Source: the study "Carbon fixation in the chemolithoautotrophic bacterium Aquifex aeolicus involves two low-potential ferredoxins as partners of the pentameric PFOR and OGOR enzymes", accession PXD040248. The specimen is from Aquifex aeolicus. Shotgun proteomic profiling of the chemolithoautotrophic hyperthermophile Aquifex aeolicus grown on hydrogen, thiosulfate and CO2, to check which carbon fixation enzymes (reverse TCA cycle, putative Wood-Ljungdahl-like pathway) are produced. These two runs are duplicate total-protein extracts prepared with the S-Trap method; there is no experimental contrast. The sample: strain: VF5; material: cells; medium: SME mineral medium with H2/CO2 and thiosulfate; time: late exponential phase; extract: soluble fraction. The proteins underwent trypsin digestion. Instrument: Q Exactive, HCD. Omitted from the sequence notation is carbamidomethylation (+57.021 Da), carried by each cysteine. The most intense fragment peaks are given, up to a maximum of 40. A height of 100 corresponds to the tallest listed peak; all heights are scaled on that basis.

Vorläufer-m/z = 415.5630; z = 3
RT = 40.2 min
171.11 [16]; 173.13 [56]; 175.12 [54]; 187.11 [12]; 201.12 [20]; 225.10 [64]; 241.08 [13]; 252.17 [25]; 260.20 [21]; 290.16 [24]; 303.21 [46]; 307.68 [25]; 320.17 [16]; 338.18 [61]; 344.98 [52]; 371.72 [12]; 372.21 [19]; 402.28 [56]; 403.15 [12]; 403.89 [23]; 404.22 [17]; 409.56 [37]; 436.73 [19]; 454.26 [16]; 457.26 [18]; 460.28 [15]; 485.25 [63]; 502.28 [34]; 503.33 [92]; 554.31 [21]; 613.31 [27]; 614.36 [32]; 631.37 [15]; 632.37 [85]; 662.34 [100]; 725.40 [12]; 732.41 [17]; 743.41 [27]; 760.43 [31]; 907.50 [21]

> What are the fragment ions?
175.12: y1 +R, 303.21: y2 +K, 402.28: y3 +V, 503.33: y4 +T, 252.17: y4^2, 632.37: y5 +E, 760.43: y6 +Q, 907.50: y7 +F, 454.26: y7^2, 554.31: y9^2 +SL, 225.10: b2 +HS, 338.18: b3 +L, 485.25: b4 +F, 613.31: b5 +Q, 614.36: y5-H2O, 307.68: y5-H2O^2, 743.41: y6-NH3, 371.72: y6-H2O^2, 372.21: y6-NH3^2, 502.28: y8-NH3^2, 320.17: b3-H2O, 457.26: a4, 409.56: precursor-H2O^3, 173.13: internal-SL-CO, 201.12: internal-SL

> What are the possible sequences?
* HSLFQETVKR [0.99]

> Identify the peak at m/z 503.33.
m/z 503.33, ion y4, the last 4 residues (TVKR), charge 1+.

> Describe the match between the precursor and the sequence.
The error is -0.1 ppm, given a calculated m/z of 415.5630.